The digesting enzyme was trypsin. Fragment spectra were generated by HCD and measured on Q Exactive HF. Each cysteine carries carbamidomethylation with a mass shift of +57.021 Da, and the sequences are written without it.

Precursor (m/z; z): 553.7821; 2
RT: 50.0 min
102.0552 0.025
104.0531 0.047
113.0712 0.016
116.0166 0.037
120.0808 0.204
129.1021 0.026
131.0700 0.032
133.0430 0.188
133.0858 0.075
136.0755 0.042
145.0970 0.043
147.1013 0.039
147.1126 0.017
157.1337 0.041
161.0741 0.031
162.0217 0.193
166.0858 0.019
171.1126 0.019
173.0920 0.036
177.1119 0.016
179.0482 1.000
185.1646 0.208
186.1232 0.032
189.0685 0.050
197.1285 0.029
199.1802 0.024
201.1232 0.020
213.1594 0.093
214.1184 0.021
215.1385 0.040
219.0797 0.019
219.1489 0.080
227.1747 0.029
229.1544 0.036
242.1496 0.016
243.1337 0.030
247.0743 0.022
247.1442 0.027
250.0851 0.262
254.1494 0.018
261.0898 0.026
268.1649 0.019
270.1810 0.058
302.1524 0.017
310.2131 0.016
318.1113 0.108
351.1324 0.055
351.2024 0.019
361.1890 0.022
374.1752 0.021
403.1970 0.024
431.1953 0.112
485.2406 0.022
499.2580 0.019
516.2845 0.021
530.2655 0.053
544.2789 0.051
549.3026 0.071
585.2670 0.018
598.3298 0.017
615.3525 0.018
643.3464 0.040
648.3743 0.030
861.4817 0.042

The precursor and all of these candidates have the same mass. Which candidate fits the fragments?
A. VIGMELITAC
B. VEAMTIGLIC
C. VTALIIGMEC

Pick A, VIGMELITAC. b and y ions that find a matching peak: 7 for A, 2 for B and 2 for C.

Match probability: 0.99
Annotation:
ion	m/z
immonium E	102.0552
immonium M	104.0531
immonium C(cam)	133.0430
TA-CO internal	145.0970
GM-CO internal	161.0741
IG internal	171.1126
TA internal	173.0920
y1	179.0482
a2	185.1646
GM internal	189.0685
IT-H2O internal	197.1285
LI-CO internal	199.1802
b2	213.1594
IT internal	215.1385
LI internal	227.1747
EL internal	243.1337
y2	250.0851
ME internal	261.0898
b3	270.1810
IGM internal	302.1524
GME internal	318.1113
y3	351.1324
MEL internal	374.1752
IGME internal	431.1953
b5	530.2655
a6	615.3525
b6	643.3464